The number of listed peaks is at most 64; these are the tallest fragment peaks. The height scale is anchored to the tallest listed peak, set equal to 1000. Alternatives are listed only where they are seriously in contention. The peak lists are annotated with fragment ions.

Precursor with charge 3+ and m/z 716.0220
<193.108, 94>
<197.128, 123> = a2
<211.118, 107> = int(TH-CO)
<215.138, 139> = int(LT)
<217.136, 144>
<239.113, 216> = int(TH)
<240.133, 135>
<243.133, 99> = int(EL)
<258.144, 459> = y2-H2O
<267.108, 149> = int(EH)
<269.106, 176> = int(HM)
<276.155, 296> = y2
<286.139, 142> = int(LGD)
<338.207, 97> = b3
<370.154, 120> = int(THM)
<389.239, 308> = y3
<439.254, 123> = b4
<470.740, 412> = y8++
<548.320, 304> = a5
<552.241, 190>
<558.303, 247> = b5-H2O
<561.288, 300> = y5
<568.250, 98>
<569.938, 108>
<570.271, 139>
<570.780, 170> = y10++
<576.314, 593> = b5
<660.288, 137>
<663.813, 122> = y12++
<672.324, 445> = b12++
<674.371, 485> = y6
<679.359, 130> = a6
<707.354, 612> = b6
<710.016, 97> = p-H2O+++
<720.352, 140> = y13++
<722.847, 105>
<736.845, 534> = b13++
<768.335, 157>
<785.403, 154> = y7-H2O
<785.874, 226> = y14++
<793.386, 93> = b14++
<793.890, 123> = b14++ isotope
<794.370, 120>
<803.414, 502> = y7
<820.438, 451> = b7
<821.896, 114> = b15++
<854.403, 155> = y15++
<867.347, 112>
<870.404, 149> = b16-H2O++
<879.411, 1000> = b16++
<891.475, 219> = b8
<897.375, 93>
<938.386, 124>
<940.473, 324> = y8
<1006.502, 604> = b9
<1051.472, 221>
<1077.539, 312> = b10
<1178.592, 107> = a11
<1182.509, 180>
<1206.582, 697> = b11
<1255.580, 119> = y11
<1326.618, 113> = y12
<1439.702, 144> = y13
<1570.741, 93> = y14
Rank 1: (pyro)-QLLTHMLADAEHELGDIEK [0.99]
PTMs: cyclisation to pyroglutamate on the N-terminus
Error: +1.4 ppm
Share of listed intensity explained: 86%
Protein: Amidophosphoribosyltransferase (purF, Q8KFL3)
Location: 423-441
Species: Chlorobaculum tepidum
Neutral mass: 2145.044 Da

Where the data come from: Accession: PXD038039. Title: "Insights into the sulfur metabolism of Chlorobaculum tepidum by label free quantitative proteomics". The sample derives from Chlorobaculum tepidum TLS. Experimental condition: material: whole cell lysate; time: 20 hours post incubation. The peptides result from digestion with trypsin. Fragmentation | HCD.